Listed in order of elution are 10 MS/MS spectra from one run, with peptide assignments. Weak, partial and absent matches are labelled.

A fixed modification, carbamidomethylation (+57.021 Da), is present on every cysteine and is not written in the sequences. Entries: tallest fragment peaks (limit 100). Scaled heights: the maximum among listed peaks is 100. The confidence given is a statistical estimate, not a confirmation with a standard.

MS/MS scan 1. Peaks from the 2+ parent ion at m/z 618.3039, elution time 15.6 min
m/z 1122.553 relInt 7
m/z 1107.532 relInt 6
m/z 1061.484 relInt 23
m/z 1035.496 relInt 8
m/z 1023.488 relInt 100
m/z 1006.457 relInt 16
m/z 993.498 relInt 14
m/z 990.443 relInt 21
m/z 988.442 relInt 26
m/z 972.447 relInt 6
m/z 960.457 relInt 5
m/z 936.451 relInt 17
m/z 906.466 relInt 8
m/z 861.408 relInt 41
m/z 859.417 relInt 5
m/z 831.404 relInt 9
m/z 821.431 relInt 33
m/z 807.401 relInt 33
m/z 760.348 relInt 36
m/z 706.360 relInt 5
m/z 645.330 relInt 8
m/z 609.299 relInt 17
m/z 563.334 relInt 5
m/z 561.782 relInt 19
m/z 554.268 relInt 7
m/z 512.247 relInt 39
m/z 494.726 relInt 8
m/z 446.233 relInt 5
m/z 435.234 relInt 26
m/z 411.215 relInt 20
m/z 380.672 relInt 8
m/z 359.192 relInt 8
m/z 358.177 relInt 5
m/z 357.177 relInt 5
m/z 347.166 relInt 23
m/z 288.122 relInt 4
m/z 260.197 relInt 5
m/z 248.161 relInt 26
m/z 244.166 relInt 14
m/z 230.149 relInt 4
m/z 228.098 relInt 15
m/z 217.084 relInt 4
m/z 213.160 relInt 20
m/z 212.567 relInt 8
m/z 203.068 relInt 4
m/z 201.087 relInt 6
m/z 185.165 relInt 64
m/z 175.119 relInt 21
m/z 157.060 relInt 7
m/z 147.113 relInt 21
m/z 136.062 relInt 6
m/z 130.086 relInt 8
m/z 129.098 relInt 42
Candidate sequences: none found

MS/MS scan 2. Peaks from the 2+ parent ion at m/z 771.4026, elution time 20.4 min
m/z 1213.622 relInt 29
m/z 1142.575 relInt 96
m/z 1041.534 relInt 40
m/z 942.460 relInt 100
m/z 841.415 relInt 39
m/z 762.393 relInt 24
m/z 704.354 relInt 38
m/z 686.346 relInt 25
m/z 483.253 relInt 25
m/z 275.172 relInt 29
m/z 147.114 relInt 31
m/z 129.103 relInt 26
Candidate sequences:
- VASAATVTHNTVN[Deamidated]GAK (0.90)
- VASAATVTHN[Deamidated]TVNGAK (0.05)
PTMs: deamidation on N13
Protein match: Peptidase, M23/M37 family (BruAb1_0900, Q57DL9)
Stretches of unproven order: V1-A2, S3-A4, N10-N13, G14-A15
Fragment matches (first sequence): 147.114 = y_1 | 275.172 = y_3 | 704.354 = y_7 | 841.415 = y_8 | 942.460 = y_9 | 1041.534 = y_10 | 1142.575 = y_11 | 1213.622 = y_12 | 686.346 = y_14++ | 129.103 = y_1-H2O | 483.253 = b_6-H2O | 762.393 = prec-H2O++

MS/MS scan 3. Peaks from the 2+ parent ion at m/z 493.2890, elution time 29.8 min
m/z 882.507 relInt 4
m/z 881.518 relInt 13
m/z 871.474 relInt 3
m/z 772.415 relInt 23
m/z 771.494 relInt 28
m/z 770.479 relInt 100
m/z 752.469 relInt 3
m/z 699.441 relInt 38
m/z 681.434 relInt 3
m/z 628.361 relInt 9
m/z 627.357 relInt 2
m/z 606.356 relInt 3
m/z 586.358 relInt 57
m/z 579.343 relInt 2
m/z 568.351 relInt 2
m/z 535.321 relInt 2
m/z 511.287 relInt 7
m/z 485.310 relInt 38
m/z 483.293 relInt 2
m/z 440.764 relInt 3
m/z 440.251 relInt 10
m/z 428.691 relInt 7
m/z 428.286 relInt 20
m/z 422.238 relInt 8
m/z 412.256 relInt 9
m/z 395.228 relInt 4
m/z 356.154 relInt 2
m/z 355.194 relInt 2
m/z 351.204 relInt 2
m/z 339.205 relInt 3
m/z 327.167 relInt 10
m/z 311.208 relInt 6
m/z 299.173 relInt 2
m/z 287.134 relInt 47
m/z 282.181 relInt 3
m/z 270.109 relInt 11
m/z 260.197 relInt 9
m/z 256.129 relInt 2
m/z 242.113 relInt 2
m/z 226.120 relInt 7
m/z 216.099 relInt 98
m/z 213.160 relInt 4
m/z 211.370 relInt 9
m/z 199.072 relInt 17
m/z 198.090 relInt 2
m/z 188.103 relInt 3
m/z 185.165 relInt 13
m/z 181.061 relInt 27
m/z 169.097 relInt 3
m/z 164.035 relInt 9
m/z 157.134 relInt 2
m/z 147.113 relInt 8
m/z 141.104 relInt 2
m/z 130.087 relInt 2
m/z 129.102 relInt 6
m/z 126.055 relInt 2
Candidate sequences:
- SQALTGPALK (0.99)
PTMs: none
Protein match: Invasion associated locus B family protein (BruAb2_0649, Q577X4)
Stretches of unproven order: S1-Q2, P7-A8
Fragment matches: 147.113 = y_1 | 260.197 = y_2 | 428.286 = y_4 | 485.310 = y_5 | 586.358 = y_6 | 699.441 = y_7 | 770.479 = y_8 | 216.099 = b_2 | 287.134 = b_3 | 129.102 = y_1-H2O | 130.087 = y_1-NH3 | 568.351 = y_6-H2O | 681.434 = y_7-H2O | 752.469 = y_8-H2O | 881.518 = y_9-NH3 | 440.764 = y_9-H2O++ | 198.090 = b_2-H2O | 199.072 = b_2-NH3 | 270.109 = b_3-NH3 | 188.103 = a_2 | 141.104 = internal PA-CO | 169.097 = internal PA | 226.120 = internal GPA | 256.129 = internal TGP | 282.181 = internal PAL | 327.167 = internal TGPA | 339.205 = internal GPAL

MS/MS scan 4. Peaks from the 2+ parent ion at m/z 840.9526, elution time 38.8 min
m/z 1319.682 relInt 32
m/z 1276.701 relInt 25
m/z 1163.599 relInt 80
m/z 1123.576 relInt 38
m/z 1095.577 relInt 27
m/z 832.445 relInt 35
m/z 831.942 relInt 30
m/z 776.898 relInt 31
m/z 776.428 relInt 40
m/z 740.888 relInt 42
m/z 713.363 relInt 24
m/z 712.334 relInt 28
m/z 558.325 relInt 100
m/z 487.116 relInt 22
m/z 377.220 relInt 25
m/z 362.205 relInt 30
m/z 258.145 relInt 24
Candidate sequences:
- VTGFLGDSKPVPVSQK with a sodium ion in place of a proton (+21.982 Da) (unlocalised) (0.40)
Fragment matches: 362.205 = y_3 | 558.325 = y_5 | 1163.599 = y_11 | 1276.701 = y_12 | 740.888 = y_14++ | 258.145 = b_3 | 712.334 = b_7 | 1123.576 = b_11 | 1319.682 = b_13 | 1095.577 = a_11 | 831.942 = prec-H2O++ | 832.445 = prec-NH3++

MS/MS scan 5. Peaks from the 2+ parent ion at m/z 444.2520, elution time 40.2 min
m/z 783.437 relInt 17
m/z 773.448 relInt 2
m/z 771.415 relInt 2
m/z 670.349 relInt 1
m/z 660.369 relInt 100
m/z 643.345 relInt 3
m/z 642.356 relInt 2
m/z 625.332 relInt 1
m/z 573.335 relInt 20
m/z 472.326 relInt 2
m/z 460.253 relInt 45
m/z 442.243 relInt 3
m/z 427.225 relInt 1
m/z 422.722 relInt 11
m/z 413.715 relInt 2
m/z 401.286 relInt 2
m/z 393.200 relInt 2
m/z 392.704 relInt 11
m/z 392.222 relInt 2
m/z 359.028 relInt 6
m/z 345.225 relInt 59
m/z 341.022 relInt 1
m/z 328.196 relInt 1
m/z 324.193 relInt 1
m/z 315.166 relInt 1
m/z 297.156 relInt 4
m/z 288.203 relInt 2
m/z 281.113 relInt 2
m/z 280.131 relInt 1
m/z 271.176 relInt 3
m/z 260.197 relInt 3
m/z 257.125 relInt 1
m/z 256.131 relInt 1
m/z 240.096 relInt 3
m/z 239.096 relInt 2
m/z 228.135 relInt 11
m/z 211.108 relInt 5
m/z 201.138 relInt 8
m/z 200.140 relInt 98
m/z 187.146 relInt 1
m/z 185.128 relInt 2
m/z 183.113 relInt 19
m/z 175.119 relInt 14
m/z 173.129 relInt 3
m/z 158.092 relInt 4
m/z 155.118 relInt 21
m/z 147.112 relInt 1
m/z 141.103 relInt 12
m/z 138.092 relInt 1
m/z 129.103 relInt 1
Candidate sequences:
- NISLN[Deamidated]GLR (0.99)
PTMs: deamidation on N5
Protein match: Phosphoglucosamine mutase (glmM, Q57BJ0)
Stretches of unproven order: none
Fragment matches: 175.119 = y_1 | 288.203 = y_2 | 345.225 = y_3 | 460.253 = y_4 | 573.335 = y_5 | 660.369 = y_6 | 773.448 = y_7 | 228.135 = b_2 | 315.166 = b_3 | 158.092 = y_1-NH3 | 271.176 = y_2-NH3 | 328.196 = y_3-NH3 | 442.243 = y_4-H2O | 642.356 = y_6-H2O | 643.345 = y_6-NH3 | 211.108 = b_2-NH3 | 297.156 = b_3-H2O | 200.140 = a_2

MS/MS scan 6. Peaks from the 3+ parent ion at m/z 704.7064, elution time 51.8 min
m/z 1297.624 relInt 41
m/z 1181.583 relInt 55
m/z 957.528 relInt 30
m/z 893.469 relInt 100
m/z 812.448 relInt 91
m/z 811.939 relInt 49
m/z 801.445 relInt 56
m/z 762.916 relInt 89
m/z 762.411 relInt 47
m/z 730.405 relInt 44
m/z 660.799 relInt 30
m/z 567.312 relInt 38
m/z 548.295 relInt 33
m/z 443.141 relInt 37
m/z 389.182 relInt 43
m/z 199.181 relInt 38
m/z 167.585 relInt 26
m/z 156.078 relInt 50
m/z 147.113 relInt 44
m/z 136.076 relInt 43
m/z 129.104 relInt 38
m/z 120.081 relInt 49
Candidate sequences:
- TPQYVLLSDGSIRN[Deamidated]GYTVK (0.85)
PTMs: deamidation on N14
Protein match: Iron-sulfur cluster-binding protein (BruAb1_0385, Q57F01)
Stretches of unproven order: T1-Q3, S8-D9, G10-N14, G15-V18
Fragment matches: 147.113 = y_1 | 567.312 = y_5 | 548.295 = y_10++ | 1297.624 = y_12 | 762.411 = y_14++ | 811.939 = y_15++ | 893.469 = y_16++ | 389.182 = internal PQY | 136.076 = imm. Y

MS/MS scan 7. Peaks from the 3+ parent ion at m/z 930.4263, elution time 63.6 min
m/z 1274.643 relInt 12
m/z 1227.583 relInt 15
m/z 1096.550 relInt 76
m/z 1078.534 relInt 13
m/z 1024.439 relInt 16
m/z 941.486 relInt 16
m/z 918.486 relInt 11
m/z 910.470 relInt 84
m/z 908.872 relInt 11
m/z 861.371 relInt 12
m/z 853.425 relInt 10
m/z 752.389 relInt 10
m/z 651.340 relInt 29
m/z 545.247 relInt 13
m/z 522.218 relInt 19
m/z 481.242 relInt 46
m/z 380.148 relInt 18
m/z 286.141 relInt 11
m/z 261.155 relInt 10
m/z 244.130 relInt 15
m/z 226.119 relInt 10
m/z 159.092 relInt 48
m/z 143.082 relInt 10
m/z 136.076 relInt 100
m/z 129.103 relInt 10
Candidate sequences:
- AATYDP[Oxidation]GNEYSVNYMWGTTGIGYNK as its M+1 isotope (0.60)
- AATYDPGNEYSVNYM[Oxidation]WGTTGIGYNK as its M+1 isotope (0.25)
Protein match: Putrescine-binding periplasmic protein (BruAb1_1599, Q57BR1)
Fragment matches (first sequence): 261.155 = y_2 | 481.242 = y_4 | 651.340 = y_6 | 752.389 = y_7 | 853.425 = y_8 | 910.470 = y_9 | 1096.550 = y_10 | 1227.583 = y_11 | 143.082 = b_2 | 244.130 = b_3 | 522.218 = b_5 | 129.103 = y_1-H2O | 1078.534 = y_10-H2O | 226.119 = b_3-H2O | 380.148 = internal TYD | 136.076 = imm. Y | 159.092 = imm. W

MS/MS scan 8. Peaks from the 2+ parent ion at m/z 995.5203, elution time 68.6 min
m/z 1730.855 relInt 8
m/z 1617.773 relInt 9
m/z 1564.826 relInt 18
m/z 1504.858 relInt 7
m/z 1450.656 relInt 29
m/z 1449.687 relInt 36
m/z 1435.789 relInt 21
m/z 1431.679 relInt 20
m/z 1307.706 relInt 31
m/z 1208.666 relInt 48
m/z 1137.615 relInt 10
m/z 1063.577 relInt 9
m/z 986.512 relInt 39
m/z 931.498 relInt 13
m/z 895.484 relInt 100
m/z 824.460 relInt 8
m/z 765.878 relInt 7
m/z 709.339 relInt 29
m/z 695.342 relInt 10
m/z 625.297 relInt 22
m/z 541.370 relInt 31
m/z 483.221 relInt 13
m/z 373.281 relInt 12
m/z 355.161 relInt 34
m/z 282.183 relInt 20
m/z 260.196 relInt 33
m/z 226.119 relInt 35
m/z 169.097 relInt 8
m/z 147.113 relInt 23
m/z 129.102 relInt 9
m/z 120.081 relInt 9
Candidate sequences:
- EAPQEQVAELAFNPALLK and a sodium ion in place of a proton (+21.982 Da), position not fixed by the fragments (0.90)
Protein match: DNA-directed RNA polymerase subunit alpha (rpoA, Q57CT2)
Fragment matches: 147.113 = y_1 | 260.196 = y_2 | 373.281 = y_3 | 541.370 = y_5 | 1137.615 = y_10 | 1208.666 = y_11 | 1435.789 = y_13 | 1564.826 = y_14 | 895.484 = y_16++ | 1449.687 = b_13 | 1617.773 = b_15 | 1730.855 = b_16 | 129.102 = y_1-H2O | 1431.679 = b_13-H2O | 986.512 = prec-H2O++ | 169.097 = internal AP | 226.119 = internal PQ | 282.183 = internal PAL | 355.161 = internal PQE | 483.221 = internal PQEQ | 120.081 = imm. F

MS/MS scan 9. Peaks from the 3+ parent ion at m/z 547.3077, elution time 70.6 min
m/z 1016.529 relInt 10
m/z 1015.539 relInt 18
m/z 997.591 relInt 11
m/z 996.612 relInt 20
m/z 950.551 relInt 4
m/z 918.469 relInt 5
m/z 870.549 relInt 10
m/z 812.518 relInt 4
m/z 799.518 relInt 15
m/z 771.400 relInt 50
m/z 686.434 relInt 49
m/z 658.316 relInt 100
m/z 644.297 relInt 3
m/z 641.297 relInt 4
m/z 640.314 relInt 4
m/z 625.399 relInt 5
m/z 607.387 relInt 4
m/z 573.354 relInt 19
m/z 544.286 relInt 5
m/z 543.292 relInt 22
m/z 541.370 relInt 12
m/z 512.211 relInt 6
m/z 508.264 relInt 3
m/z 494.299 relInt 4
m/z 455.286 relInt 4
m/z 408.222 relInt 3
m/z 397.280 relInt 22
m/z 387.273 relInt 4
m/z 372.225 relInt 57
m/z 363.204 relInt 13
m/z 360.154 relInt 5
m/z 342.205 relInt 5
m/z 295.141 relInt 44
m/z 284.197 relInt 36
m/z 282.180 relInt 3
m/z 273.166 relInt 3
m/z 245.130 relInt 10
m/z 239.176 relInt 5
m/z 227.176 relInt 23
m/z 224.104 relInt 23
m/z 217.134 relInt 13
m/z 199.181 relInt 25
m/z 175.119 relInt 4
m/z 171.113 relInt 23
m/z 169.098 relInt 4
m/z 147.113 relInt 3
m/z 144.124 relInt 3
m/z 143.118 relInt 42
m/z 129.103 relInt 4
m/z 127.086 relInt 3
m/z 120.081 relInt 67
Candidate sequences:
- AVILIDPFLN[Deamidated]GNPGAK (0.98)
PTMs: deamidation on N10
Protein match: UPF0173 metal-dependent hydrolase BruAb2_0628 (BruAb2_0628, Q577Z5)
Stretches of unproven order: A1-V2, I5-D6, G11-N12, P13-A15
Fragment matches: 147.113 = y_1 | 372.225 = y_4 | 543.292 = y_6 | 658.316 = y_7 | 771.400 = y_8 | 918.469 = y_9 | 508.264 = y_10++ | 171.113 = b_2 | 284.197 = b_3 | 397.280 = b_4 | 625.399 = b_6 | 129.103 = y_1-H2O | 641.297 = y_7-NH3 | 607.387 = b_6-H2O | 143.118 = a_2 | 199.181 = internal IL-CO | 217.134 = internal PF-CO | 227.176 = internal IL | 245.130 = internal PF | 342.205 = internal LID | 360.154 = internal DPF | 455.286 = internal ILID | 120.081 = imm. F | 144.124 = a_2 13C

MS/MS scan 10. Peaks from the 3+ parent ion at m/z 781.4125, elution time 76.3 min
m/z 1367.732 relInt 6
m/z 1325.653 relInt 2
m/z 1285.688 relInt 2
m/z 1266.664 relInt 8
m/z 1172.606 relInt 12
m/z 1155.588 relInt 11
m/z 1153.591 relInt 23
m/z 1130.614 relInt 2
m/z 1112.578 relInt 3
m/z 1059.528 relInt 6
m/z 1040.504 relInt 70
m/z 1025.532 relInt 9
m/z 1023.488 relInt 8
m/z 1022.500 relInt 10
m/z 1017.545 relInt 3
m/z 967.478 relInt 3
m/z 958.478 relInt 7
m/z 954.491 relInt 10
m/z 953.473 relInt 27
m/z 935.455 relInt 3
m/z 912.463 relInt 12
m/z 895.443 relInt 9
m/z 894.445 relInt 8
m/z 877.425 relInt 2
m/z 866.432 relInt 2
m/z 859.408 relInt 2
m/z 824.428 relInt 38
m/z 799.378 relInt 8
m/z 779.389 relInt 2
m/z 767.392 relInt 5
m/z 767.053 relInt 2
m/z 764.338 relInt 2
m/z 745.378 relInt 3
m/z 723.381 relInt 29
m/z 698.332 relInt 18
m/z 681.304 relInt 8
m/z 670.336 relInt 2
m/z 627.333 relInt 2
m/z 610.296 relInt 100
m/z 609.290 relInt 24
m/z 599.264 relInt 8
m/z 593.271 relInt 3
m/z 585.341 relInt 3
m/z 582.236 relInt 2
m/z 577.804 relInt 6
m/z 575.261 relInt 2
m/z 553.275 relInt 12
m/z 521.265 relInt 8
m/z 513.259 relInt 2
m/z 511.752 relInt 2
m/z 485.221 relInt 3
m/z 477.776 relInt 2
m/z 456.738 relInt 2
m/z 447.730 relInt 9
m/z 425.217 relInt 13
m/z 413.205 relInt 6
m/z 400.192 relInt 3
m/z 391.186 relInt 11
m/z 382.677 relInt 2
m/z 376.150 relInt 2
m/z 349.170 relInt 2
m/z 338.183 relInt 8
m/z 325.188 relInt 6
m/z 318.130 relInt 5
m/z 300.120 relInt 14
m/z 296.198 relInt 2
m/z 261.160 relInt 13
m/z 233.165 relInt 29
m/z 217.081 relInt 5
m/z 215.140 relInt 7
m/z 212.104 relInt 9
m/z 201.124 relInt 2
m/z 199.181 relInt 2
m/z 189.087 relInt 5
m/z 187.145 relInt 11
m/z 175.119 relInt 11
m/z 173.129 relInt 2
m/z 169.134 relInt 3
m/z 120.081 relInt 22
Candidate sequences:
- TLGLGYANIGGLLMTSGIPYDSK as its M+1 isotope (0.65)
Fragment matches: 349.170 = y_3 | 609.290 = y_5 | 779.389 = y_7 | 866.432 = y_8 | 967.478 = y_9 | 215.140 = b_2 | 1017.545 = b_11 | 1130.614 = b_12 | 767.392 = y_15-H2O++ | 824.428 = y_16-H2O++ | 187.145 = a_2 | 610.296 = y_5 13C

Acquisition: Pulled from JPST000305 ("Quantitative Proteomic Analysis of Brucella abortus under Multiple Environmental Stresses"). The sample under study is from Brucella abortus. Brucella abortus was exposed for 3 h to seven single stresses (serum, nutrient starvation, acid/heat/salt/osmotic, peroxide/nitric oxide, oxygen deficiency, iron limitation, polymyxin B) and a combined multi-stress, then compared with a control grown in tryptic soy broth. Label-free proteomics quantified the proteome changes, with two biological and two technical replicates per condition. Cells were washed, sonicated in lysis buffer, then proteins were reduced, alkylated and trypsin-digested in solution. Nano-LC C18, 195 min gradient, Q Exactive HF, data-dependent top-15 HCD, label-free quantification with Proteome Discoverer/SEQUEST. Sample conditions: strain: 104-M; material: cells. Digestion: trypsin.